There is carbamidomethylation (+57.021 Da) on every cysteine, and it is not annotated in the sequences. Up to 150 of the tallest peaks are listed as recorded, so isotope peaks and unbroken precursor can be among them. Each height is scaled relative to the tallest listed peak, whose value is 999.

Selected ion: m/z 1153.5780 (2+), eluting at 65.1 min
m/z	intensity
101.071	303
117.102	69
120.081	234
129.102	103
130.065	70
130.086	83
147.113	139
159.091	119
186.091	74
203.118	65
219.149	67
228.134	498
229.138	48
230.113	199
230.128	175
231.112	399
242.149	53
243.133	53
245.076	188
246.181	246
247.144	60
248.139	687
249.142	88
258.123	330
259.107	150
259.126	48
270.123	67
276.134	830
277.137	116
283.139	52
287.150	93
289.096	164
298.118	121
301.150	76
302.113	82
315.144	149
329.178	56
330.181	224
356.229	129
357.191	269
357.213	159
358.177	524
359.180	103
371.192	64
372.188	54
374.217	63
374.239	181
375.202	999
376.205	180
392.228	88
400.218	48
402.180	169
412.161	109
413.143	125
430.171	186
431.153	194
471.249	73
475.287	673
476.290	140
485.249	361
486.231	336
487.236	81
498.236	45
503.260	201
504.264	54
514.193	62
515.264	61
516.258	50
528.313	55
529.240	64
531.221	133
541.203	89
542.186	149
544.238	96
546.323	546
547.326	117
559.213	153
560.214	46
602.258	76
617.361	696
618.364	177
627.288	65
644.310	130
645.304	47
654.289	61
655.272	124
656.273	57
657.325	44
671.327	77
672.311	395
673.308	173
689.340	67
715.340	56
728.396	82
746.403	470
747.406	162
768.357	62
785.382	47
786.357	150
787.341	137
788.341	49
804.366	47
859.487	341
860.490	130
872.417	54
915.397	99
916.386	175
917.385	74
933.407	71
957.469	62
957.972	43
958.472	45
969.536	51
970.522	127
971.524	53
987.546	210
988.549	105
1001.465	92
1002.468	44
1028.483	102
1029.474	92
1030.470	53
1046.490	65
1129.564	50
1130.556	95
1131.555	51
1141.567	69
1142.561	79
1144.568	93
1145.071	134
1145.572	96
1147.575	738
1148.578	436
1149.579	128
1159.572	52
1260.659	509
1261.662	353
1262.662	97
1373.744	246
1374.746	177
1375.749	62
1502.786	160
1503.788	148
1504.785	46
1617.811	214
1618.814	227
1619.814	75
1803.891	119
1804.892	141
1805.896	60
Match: QFVQWDELLCQLEAATQVK
Match confidence: 99%
Alternatives: -
Mods: only the fixed ones | Chemical formula: C103H160N26O32S | Monoisotopic mass: 2305.1413 Da | Explained intensity: 87% | Backbone bonds with an ion: 17 of 18 | Source protein: Dynactin subunit 3 (DCTN3, O75935) | Location: 164-182 | Residues whose order the peaks leave open: Q1-F2
Fragment annotation: 101.071 a1, 120.081 imm(F), 129.102 y1-18, 130.086 y1-17, 147.113 y1, 159.091 imm(W), 219.149 int. FV-28, 228.134 int. VQ, 229.138 int. VQ 13C, 230.113 int. TQ, 242.149 int. QL, 243.133 int. EL, 245.076 int. DE, 246.181 y2, 247.144 int. FV, 248.139 a2, 249.142 a2 13C, 258.123 b2-18, 259.107 b2-17, 259.126 b2-18 13C, 276.134 b2, 277.137 b2 13C, 283.139 int. ATQ-18, 287.150 int. QW-28, 289.096 int. CQ, 301.150 int. ATQ, 302.113 int. WD, 315.144 int. QW, 329.178 int. TQV, 356.229 y3-18, 357.191 b3-18, 357.213 y3-17, 358.177 b3-17, 359.180 b3-17 13C, 371.192 int. QLE, 372.188 int. AATQ, 374.239 y3, 375.202 b3, 376.205 b3 13C, 400.218 int. ATQV, 402.180 int. LCQ, 413.143 int. WDE-18, 430.171 int. QWD, 431.153 int. WDE, 475.287 y4, 476.290 y4 13C, 485.249 b4-18, 486.231 b4-17, 487.236 b4-17 13C, 503.260 b4, 504.264 b4 13C, 515.264 int. LLCQ, 528.313 y5-18, 529.240 int. VQWD, 531.221 int. CQLE, 544.238 int. WDEL, 546.323 y5, 547.326 y5 13C, 559.213 int. QWDE, 560.214 int. QWDE 13C, 617.361 y6, 618.364 y6 13C, 671.327 b5-18, 672.311 b5-17, 673.308 b5-17 13C, 689.340 b5, 728.396 y7-18, 746.403 y7, 747.406 y7 13C, 786.357 b6-18, 787.341 b6-17, 788.341 b6-17 13C, 804.366 b6, 859.487 y8, 860.490 y8 13C, 915.397 b7-18, 916.386 b7-17, 917.385 b7-17 13C, 933.407 b7, 957.469 y16-18(2+), 957.972 y16-18(2+) 13C, 958.472 y16-18(2+) 13C2, 969.536 y9-18, 970.522 y9-17, 971.524 y9-17 13C, 987.546 y9, 988.549 y9 13C, 1028.483 b8-18, 1046.490 b8, 1129.564 y10-18, 1130.556 y10-17, 1131.555 y10-17 13C, 1141.567 b9-18, 1142.561 b9-18 13C, 1144.568 precursor-18(2+), 1145.071 precursor-18(2+) 13C, 1145.572 precursor-18(2+) 13C2, 1147.575 y10, 1148.578 y10 13C, 1149.579 y10 13C2, 1159.572 b9, 1260.659 y11, 1261.662 y11 13C, 1262.662 y11 13C2, 1373.744 y12, 1374.746 y12 13C, 1375.749 y12 13C2, 1502.786 y13, 1503.788 y13 13C, 1504.785 y13 13C2, 1617.811 y14, 1618.814 y14 13C, 1619.814 y14 13C2, 1803.891 y15, 1804.892 y15 13C, 1805.896 y15 13C2

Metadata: The analysed material came from Homo sapiens. Conditions of this sample: strain: HEK293; material: cells; extract: total proteome; method: SILAC labelling; fraction: 02. Digestion: trypsin. The data were collected using HCD fragmentation.